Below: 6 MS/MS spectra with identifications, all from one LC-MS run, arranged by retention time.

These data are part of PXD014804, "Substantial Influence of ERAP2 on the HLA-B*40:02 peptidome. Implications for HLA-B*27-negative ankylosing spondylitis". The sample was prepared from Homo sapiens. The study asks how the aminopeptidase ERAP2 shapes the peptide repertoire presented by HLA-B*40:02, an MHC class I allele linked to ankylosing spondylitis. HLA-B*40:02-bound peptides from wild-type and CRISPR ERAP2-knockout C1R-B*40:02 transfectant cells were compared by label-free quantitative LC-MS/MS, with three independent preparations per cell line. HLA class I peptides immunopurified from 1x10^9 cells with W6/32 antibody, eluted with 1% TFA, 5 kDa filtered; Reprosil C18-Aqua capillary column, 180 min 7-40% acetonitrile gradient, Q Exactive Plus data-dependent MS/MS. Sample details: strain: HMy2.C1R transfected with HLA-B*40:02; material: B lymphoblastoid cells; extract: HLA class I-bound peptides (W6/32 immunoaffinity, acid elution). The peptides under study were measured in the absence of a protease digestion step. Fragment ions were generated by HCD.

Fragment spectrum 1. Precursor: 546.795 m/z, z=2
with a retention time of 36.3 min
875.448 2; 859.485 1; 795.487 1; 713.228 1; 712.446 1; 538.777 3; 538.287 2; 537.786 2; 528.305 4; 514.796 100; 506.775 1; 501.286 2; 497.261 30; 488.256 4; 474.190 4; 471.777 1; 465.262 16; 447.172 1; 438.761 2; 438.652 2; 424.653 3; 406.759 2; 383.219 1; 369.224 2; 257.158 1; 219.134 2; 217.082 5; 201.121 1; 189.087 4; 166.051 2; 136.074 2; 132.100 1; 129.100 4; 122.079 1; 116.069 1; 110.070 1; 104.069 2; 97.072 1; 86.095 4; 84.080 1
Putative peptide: SEM[Oxidation]SRVIRV
Match probability: 90%
Fragment assignments:
ion	m/z
imm L/I	86.095
a2	189.087
b2	217.082
y2-NH3	257.158
y7-CH4SO 2+	406.759
y7 2+	438.761
b8 2+	488.256
parent-CH4SO 2+	514.796
parent-H2O 2+	537.786
parent-NH3 2+	538.287
y6-NH3	712.446
y7-NH3	859.485

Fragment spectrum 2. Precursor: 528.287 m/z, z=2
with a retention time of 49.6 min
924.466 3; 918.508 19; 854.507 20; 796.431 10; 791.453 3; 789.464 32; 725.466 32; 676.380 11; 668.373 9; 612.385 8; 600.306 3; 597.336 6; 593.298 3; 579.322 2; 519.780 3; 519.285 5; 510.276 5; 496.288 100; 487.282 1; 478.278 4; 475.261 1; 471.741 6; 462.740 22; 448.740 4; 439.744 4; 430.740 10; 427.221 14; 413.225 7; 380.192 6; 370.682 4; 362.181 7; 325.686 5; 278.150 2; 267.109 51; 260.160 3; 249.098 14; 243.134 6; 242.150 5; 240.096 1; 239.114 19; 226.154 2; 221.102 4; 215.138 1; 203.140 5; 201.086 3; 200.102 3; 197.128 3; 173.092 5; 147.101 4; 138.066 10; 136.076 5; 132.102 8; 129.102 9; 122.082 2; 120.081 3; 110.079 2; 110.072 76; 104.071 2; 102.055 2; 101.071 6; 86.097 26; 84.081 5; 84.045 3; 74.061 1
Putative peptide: HEIGRM[Oxidation]LAL
Match probability: 99%
Fragment assignments:
ion	m/z
imm E-H2O	84.045
imm L/I	86.097
imm E	102.055
imm H	110.072
y1	132.102
y2	203.140
internal EI-CO	215.138
a2	239.114
internal EI	243.134
b2-H2O	249.098
b2	267.109
b3-H2O	362.181
b6 2+	370.682
b3	380.192
b7 2+	427.221
b8 2+	462.740
parent-CH4SO 2+	496.288
parent-H2O 2+	519.285
y6-CH4SO	612.385
y6	676.380
y7-CH4SO	725.466
y7	789.464
y8-CH4SO	854.507
y8	918.508
b8	924.466

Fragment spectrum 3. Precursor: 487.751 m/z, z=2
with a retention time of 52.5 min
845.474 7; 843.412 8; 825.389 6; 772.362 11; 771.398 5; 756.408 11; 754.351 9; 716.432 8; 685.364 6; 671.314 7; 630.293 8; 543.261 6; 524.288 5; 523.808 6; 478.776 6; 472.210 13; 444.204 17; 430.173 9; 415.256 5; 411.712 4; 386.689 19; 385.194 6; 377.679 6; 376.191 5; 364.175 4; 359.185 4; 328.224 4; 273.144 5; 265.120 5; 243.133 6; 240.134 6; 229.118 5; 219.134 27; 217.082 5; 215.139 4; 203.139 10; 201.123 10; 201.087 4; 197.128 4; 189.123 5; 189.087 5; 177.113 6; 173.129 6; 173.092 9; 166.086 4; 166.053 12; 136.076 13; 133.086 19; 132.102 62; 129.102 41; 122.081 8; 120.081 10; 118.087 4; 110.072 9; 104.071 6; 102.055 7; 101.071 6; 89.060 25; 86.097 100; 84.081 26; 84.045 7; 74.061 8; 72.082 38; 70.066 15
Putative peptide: YEHIQTAL
Match probability: 95%
Fragment assignments:
ion	m/z
imm T	74.061
imm E-H2O	84.045
imm L/I	86.097
imm Q	101.071
imm E	102.055
imm H	110.072
y1	132.102
imm Y	136.076
y2	203.139
a2	265.120
b6-H2O 2+	377.679
b6 2+	386.689
b3	430.173
b4	543.261
b5	671.314
b6-H2O	754.351
b6	772.362
b7-H2O	825.389
b7	843.412

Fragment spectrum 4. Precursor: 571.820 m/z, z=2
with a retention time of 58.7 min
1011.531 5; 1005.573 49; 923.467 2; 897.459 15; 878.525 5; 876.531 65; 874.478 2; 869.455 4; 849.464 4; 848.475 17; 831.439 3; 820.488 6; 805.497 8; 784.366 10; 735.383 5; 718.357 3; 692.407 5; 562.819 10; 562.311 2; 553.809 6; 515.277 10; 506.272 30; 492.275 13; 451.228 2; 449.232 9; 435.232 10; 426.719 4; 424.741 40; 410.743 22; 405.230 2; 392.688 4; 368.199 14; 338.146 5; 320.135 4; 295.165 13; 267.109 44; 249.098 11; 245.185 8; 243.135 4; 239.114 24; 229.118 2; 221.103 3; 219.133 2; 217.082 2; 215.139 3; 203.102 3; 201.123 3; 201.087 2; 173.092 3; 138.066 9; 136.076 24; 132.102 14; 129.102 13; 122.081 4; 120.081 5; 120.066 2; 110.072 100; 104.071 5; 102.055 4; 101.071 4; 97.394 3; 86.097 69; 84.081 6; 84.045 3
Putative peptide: HEALRQIYL
Match probability: 99%
Fragment assignments:
ion	m/z
imm E-H2O	84.045
imm L/I	86.097
imm Q	101.071
imm E	102.055
imm H	110.072
y1	132.102
imm Y	136.076
internal EA-CO	173.092
internal EA	201.087
a2	239.114
b2-H2O	249.098
b2	267.109
y2	295.165
b3-H2O	320.135
b3	338.146
b6 2+	368.199
b7 2+	424.741
b4	451.228
b8 2+	506.272
parent-H2O 2+	562.819
y5	692.407
b6-NH3	718.357
b6	735.383
y6	805.497
b7	848.475
y7	876.531
y8	1005.573
b8	1011.531

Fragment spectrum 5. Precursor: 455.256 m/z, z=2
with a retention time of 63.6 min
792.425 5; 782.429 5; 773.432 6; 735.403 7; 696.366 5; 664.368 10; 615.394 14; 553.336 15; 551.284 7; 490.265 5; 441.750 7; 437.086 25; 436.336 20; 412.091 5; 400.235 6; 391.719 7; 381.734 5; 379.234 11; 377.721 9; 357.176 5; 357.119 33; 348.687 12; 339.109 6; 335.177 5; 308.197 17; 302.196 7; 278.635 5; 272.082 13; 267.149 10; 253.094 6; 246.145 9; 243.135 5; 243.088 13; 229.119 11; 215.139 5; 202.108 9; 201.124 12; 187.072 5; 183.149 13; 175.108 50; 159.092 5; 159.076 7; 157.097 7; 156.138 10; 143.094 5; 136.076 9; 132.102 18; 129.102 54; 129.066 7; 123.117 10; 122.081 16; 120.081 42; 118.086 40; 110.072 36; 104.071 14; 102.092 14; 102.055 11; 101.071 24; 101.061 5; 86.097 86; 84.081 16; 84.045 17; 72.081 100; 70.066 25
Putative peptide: VEQPPLAGV
Match probability: 99%
Fragment assignments:
ion	m/z
imm P	70.066
imm V	72.081
imm E-H2O	84.045
imm L/I	86.097
imm Q	101.071
imm E	102.055
y1	118.086
y2-H2O	157.097
y2	175.108
a2	201.124
b2	229.119
y3	246.145
internal PPL	308.197
b3	357.176
internal PPLA	379.234
b5	551.284
y6	553.336
b6	664.368
b7	735.403
b8	792.425

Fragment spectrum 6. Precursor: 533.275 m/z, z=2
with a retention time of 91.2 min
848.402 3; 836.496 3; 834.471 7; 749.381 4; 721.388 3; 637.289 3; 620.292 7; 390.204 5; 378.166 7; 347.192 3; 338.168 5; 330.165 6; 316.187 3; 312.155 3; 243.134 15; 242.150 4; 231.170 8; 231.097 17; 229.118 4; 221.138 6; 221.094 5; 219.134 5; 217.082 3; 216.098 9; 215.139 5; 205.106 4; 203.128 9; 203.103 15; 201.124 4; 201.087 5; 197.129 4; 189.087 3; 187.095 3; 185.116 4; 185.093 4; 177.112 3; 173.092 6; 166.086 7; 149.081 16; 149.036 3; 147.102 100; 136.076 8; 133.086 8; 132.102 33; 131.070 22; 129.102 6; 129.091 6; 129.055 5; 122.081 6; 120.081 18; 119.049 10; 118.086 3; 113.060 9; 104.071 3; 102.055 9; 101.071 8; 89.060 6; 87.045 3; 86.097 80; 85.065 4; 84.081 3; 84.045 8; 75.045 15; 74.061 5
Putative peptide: TEFLEVSQL
Match probability: 98%
Fragment assignments:
ion	m/z
a1	74.061
imm E-H2O	84.045
imm L/I	86.097
imm Q	101.071
imm E	102.055
imm F	120.081
y1	132.102
a2	203.103
b2	231.097
y2-H2O	242.150
y2-NH3	243.134
y3-NH3	330.165
y3	347.192
b3	378.166
internal EFL	390.204
b5	620.292